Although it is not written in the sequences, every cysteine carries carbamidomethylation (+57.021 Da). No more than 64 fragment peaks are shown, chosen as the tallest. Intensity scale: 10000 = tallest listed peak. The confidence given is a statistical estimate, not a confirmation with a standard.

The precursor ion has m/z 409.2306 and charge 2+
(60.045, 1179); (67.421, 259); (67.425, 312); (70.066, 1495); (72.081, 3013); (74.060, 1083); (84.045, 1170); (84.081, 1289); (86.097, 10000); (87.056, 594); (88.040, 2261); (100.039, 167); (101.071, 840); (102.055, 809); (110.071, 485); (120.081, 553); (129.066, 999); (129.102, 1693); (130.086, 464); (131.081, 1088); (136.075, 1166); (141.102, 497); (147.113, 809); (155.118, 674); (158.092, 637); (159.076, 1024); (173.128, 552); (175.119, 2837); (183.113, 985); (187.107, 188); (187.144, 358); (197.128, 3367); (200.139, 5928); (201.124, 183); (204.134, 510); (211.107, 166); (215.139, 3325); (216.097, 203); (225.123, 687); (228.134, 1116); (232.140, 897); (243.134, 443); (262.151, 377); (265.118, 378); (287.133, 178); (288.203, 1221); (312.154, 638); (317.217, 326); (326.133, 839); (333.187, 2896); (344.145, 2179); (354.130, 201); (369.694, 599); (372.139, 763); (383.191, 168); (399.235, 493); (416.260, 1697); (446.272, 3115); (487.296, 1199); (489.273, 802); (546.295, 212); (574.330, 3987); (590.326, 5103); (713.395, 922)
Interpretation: EISAQIR as its M+1 isotope - probable or NITNLSR - unlikely
The fragments do not clearly separate these candidates.
Elemental formula: C34H61N11O12
Theoretical neutral mass: 815.4501 Da
Marked peaks (first sequence): 60.045: imm. S, 84.045: imm. E-18, 86.097: imm. L/I, 101.071: imm. Q, 102.055: a1, 158.092: y1-17, 175.119: y1, 215.139: a2, 225.123: b2-18, 243.134: b2, 287.133: int(SAQ), 288.203: y2, 312.154: b3-18, 383.191: b4-18, 399.235: y3-17, 416.260: y3, 487.296: y4, 574.330: y5

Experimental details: Source organism: Homo sapiens. Sample details: strain: M9-ENL1; material: cell lysate; extract: neutravidin pull-down with biotinylated micheliolide probe. Proteolytic enzyme: trypsin. Acquisition details: instrument Q Exactive Plus, fragmentation HCD.